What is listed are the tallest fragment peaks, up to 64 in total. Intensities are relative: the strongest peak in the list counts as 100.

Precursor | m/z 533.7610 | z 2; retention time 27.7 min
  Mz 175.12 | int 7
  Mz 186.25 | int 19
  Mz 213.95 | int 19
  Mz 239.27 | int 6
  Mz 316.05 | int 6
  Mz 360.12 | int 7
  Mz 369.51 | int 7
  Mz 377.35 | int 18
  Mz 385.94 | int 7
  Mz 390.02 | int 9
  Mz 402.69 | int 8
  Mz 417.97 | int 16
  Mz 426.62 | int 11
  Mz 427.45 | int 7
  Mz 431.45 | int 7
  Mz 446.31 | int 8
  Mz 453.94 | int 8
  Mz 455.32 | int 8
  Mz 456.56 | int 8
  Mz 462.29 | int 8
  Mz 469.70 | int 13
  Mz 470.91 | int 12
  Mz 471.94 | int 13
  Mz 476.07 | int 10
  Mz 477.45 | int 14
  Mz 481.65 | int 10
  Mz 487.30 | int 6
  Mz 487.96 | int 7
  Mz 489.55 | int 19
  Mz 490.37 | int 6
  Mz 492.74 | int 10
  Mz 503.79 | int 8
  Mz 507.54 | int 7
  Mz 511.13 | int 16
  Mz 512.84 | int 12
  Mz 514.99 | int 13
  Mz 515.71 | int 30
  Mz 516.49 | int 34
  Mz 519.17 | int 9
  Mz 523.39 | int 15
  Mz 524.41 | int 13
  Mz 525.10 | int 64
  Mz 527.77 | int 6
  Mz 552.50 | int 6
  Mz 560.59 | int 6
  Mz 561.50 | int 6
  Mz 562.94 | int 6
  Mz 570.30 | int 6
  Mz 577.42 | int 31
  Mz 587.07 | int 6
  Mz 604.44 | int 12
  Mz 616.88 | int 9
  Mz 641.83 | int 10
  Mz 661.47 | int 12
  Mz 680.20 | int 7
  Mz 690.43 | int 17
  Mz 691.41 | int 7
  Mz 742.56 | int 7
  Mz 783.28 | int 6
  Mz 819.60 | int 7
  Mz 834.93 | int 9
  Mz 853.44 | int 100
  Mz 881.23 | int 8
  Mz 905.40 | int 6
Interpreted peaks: 175.12 = y1, 577.42 = y5, 690.43 = y6, 853.44 = y7, 377.35 = b3, 360.12 = b3-NH3, 186.25 = a2, 525.10 = precursor-H2O++, 691.41 = y6 iso1
Peptide call: NVYLTEDGR 99%
Modified residues: none | Monoisotopic mass: 1065.5091 Da | Mass error: -1.5 ppm | Intensity explained: 33% | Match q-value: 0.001 | Species: Eubacterium maltosivorans | Stretches of unproven order: N1-V2, T5-G8

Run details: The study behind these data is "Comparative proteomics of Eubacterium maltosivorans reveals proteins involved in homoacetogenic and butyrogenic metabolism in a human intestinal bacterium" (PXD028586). Organism of origin: Eubacterium maltosivorans. The sample: material: cells; time: late exponential phase. For digestion, trypsin was used. Recorded with CID fragmentation (instrument: LTQ Orbitrap). Fragments were measured at unit resolution, so match them within 0.5 m/z.